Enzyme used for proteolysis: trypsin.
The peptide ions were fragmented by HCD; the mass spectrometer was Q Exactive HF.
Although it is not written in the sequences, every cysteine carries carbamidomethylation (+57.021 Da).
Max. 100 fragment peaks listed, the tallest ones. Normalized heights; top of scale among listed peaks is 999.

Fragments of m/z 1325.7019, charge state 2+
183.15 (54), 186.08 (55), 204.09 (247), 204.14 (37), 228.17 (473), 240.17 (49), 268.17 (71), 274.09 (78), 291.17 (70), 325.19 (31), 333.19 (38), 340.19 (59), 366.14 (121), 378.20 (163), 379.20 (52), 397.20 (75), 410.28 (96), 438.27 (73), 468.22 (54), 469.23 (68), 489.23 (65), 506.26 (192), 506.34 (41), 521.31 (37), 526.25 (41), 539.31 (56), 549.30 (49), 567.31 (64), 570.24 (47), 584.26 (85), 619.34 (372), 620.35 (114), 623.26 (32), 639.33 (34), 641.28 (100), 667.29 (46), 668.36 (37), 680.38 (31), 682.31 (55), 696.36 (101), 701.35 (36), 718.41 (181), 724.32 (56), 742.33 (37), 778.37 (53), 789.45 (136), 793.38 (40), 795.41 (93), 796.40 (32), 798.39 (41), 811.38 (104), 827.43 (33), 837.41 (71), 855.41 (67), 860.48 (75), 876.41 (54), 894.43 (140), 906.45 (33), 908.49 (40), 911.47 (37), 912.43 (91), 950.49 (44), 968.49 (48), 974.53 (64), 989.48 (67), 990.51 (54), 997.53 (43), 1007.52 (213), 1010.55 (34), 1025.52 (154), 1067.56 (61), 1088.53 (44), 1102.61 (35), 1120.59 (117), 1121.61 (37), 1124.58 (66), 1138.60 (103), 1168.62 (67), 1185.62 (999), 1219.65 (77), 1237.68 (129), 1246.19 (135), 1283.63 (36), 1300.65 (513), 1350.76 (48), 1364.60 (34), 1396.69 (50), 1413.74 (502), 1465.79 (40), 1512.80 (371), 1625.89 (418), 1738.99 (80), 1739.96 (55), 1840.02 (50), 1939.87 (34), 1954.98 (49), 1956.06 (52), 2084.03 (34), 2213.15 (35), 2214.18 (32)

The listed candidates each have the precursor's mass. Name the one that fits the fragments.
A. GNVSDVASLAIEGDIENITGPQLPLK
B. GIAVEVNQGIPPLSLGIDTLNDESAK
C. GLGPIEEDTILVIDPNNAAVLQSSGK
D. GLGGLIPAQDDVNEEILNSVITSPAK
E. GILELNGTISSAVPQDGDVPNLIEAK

GLGPIEEDTILVIDPNNAAVLQSSGK, candidate C.

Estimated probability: 99%
Identified fragments: 204.14 is y2, 268.17 is int. LGP, 291.17 is y3, 325.19 is b4, 340.19 is int. PIE, 378.20 is y4, 410.28 is a5, 438.27 is b5, 468.22 is int. PNNAA, 469.23 is int. PIEE, 489.23 is y5-NH3, 506.26 is y5, 549.30 is b6-H2O, 567.31 is b6, 584.26 is int. PIEED, 619.34 is y6, 668.36 is a7, 696.36 is b7, 718.41 is y7, 789.45 is y8, 793.38 is b8-H2O, 811.38 is b8, 860.48 is y9, 894.43 is b9-H2O, 912.43 is b9, 974.53 is y10, 997.53 is a10, 1007.52 is b10-H2O, 1025.52 is b10, 1120.59 is b11-H2O, 1138.60 is b11, 1185.62 is y12, 1219.65 is b12-H2O, 1237.68 is b12, 1283.63 is y13-NH3, 1300.65 is y13, 1350.76 is b13, 1396.69 is y14-NH3, 1413.74 is y14, 1465.79 is b14, 1512.80 is y15, 1625.89 is y16, 1738.99 is y17, 1840.02 is y18, 2213.15 is y21